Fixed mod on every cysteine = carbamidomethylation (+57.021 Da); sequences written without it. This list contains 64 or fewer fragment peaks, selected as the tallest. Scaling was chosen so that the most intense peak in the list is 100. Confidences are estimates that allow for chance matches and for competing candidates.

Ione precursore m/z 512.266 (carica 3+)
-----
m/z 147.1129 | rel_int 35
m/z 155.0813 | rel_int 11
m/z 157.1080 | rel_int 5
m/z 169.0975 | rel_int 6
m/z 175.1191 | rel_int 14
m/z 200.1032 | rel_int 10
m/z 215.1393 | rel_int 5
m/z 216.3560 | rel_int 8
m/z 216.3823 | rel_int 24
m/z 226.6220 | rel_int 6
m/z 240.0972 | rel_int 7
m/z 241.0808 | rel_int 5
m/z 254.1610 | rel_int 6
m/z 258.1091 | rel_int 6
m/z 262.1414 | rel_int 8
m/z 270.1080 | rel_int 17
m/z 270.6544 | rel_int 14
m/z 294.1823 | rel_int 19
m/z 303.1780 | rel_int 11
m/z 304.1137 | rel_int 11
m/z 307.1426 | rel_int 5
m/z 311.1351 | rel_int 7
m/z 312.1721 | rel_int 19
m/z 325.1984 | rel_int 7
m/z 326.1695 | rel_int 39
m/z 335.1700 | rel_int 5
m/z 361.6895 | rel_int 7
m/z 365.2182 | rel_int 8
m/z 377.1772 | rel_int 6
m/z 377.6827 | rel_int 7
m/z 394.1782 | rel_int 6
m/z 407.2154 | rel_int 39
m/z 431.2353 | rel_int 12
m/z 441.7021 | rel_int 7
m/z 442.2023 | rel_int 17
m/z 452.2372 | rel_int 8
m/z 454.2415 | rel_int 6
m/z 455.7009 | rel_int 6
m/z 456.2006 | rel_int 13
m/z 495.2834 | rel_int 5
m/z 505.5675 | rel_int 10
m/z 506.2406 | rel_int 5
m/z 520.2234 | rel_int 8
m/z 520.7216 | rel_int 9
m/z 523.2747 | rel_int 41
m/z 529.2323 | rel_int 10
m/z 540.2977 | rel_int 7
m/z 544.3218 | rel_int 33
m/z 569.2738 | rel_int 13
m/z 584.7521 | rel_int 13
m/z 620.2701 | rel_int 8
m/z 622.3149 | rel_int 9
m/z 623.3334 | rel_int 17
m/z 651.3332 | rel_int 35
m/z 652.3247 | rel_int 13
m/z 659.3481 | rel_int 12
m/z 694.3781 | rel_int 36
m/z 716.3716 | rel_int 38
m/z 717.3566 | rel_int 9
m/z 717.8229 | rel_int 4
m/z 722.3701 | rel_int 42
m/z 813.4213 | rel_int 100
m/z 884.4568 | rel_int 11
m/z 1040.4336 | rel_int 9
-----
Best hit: RHSAAQAPGDLQGAR
Match probability: 99%
Could also be: none
Modifications: none
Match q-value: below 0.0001
Species: Bos taurus
Observed mass: 1533.776 Da
Ions assigned: 813.4213 = y8; 722.3701 = b7; 523.2747 = b5; 407.2154 = y8^2+; 326.1695 = b6^2+; 716.3716 = y7; 694.3781 = a7; 651.3332 = b6; 544.3218 = y5; 270.1080 = internal PGD; 175.1191 = y1; 431.2353 = y4; 659.3481 = y6; 155.0813 = internal PG; 303.1780 = y3; 884.4568 = y9; 200.1032 = internal AQ; 452.2372 = b4; 262.1414 = b5^2+; 361.6895 = b7^2+; 169.0975 = internal AP; 226.6220 = b4^2+; 157.1080 = y1-H2O

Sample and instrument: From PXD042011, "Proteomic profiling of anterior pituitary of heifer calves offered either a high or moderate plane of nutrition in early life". The sample originates from Bos taurus. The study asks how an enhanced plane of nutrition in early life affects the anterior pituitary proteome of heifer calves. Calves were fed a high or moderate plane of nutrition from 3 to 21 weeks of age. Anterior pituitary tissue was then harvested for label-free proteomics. Sample conditions: material: anterior pituitary; treatment: high plane of nutrition; time: 21 weeks of age. Protein cleavage by trypsin. These are HCD spectra acquired on Q Exactive HF.